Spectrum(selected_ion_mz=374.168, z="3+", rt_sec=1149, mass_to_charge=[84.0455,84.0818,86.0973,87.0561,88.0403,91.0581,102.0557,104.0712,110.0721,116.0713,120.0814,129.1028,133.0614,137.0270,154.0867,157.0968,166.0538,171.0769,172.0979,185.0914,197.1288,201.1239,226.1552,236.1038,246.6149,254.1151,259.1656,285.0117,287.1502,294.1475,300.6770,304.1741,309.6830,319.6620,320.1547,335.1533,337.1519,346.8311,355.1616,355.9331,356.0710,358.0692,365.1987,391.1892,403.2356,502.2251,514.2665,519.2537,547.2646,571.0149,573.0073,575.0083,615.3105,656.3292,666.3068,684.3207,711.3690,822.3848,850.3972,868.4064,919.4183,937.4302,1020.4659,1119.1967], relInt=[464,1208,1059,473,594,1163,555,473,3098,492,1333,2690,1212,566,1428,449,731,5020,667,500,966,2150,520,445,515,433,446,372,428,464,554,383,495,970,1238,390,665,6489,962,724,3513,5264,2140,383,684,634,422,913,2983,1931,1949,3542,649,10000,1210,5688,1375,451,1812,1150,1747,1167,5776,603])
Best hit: FRQDHPSSM(ox)
Conf.: very high
Modified residues: oxidation on M9 | Molecular formula: C46H69N15O16S | Calculated monoisotopic mass: 1119.4767 Da | Intensity explained: 32% | Bond coverage: 6 of 8 | From protein: RNA-binding protein EWS (EWSR1, Q01844) | Position in protein: 267-275 | Species: Homo sapiens | Stretches of unproven order: F1-R2, Q3-D4
Annotation: 166.0538 = y1 +M(ox), 304.1741 = b2 +FR, 547.2646 = b4 +QD, 684.3207 = b5 +H, 391.1892 = b6^2 +P, 868.4064 = b7 +S, 102.0557 = y1-CH4SO, 287.1502 = b2-NH3, 666.3068 = b5-H2O, 850.3972 = b7-H2O, 937.4302 = b8-H2O, 656.3292 = a5, 84.0455 = imm(Q-NH3), 88.0403 = imm(D), 110.0721 = imm(H), 120.0814 = imm(F)

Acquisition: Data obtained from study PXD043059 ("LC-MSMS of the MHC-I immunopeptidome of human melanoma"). In terms of species, the sample is from Homo sapiens. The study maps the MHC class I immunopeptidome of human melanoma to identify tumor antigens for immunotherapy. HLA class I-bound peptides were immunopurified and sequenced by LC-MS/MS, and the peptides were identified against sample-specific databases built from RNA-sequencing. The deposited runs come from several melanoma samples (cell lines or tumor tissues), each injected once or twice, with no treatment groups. Recorded for this sample: extract: MHC class I immunoprecipitated peptides. The peptides were measured without protease digestion. For these measurements the instrument was orbitrap.